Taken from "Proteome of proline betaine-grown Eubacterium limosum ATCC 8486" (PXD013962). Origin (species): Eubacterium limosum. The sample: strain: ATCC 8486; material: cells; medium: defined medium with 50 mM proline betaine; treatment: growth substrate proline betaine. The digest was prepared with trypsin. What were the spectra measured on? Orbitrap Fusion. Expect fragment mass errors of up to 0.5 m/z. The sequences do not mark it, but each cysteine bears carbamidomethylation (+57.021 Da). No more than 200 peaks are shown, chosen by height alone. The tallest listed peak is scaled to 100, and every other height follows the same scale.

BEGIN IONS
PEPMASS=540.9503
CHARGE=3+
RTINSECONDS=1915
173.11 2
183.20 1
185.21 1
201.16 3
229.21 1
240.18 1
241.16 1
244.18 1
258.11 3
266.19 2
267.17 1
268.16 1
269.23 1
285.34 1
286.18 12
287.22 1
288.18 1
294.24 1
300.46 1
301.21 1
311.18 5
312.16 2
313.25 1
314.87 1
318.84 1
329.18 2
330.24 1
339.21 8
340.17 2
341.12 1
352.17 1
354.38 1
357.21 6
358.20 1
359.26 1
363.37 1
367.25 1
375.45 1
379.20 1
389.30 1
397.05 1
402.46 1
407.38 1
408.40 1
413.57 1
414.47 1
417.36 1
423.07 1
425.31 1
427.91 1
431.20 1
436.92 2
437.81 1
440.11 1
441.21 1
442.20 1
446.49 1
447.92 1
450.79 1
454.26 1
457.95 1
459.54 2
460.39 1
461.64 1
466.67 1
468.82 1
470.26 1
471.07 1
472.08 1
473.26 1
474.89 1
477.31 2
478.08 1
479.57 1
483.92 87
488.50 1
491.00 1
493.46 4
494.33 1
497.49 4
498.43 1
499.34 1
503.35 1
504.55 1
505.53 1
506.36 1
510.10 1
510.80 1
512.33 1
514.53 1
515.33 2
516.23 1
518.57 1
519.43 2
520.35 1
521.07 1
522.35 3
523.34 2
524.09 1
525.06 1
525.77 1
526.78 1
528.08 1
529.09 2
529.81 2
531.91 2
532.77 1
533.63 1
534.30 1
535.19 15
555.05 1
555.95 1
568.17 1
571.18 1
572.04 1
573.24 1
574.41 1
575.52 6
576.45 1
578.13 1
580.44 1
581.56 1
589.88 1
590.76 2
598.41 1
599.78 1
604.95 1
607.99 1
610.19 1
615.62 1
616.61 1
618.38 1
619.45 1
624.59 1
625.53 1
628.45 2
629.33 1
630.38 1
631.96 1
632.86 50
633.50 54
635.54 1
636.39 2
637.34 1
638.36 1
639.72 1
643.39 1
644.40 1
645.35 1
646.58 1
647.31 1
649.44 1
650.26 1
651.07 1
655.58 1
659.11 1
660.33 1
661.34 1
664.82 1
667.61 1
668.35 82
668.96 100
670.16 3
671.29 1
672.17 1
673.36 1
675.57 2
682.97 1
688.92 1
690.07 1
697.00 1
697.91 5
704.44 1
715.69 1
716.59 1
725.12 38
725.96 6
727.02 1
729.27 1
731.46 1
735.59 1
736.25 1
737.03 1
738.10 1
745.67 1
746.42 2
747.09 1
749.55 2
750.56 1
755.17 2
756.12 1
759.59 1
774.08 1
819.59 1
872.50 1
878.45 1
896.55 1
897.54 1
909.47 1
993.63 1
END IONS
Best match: GDIADRPFINDLFK
Posterior probability: 99%
Competing matches: none
Mods: none | Precursor mass error: -1.0 ppm | Intensity explained: 54% | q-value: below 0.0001 | Precursor neutral mass: 1619.829 Da | Order taken from the database: G1-D2, P7-F8, D11-K14
Fragment assignments: y12+++ 483.92 | y11++ 668.35 | y10++ 632.86 | y12++ 725.12 | precursor-H2O+++ 535.19 | b3 286.18 | b4-H2O 339.21 | b4 357.21 | y9++ 575.52 | y8++ 497.49 | b9++ 493.46 | a3 258.11 | y4 522.35 | y5 636.39 | b8++ 436.92 | a4 329.18 | b4 iso1 358.20 | y5 iso1 637.34